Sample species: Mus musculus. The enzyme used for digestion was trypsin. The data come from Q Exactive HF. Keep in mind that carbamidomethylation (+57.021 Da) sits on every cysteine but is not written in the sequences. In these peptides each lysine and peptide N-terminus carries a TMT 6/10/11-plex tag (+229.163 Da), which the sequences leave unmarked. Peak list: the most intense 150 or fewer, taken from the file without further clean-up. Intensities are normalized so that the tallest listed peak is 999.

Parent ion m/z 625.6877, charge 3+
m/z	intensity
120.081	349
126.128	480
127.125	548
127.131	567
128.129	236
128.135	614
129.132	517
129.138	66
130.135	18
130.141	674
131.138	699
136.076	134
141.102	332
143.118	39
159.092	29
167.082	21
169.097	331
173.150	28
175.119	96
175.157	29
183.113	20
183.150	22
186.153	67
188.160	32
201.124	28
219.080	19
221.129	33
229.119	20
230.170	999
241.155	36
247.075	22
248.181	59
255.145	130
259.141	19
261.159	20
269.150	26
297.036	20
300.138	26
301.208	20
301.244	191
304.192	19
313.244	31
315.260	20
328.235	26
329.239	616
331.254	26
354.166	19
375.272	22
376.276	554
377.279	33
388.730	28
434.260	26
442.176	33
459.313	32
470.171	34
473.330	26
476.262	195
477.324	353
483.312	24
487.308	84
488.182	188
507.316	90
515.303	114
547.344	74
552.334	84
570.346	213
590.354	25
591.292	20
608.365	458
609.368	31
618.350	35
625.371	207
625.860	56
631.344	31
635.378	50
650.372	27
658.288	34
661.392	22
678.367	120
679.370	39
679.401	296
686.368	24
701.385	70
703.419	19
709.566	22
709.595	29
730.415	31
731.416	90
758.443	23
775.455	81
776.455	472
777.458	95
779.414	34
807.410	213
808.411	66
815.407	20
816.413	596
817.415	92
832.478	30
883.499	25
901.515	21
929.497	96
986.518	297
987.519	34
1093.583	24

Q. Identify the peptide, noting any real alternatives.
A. VPGSMDLGIPAMTK
How sure: secure
Other candidates: none in contention

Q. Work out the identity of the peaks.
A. 126.128 -> reporter, 127.125 -> reporter, 127.131 -> reporter, 128.129 -> reporter, 128.135 -> reporter, 129.132 -> reporter, 129.138 -> reporter, 130.135 -> reporter, 130.141 -> reporter, 131.138 -> reporter, 141.102 -> internal PA-CO, 169.097 -> internal PA, 201.124 -> internal DL-CO, 219.080 -> internal SM, 229.119 -> internal DL, 230.170 -> intact tag, 247.075 -> internal MD, 300.138 -> internal PAM, 301.244 -> a1, 329.239 -> b1, 376.276 -> y1, 377.279 -> y1 isotope, 388.730 -> y5(2+), 459.313 -> y2-H2O, 477.324 -> y2, 483.312 -> b3, 488.182 -> internal PGSMD, 552.334 -> b4-H2O, 570.346 -> b4, 590.354 -> y3-H2O, 608.365 -> y3, 609.368 -> y3 isotope, 661.392 -> y4-H2O, 679.401 -> y4, 701.385 -> b5, 758.443 -> y5-H2O, 776.455 -> y5, 777.458 -> y5 isotope, 816.413 -> b6, 817.415 -> b6 isotope, 929.497 -> b7, 986.518 -> b8, 987.519 -> b8 isotope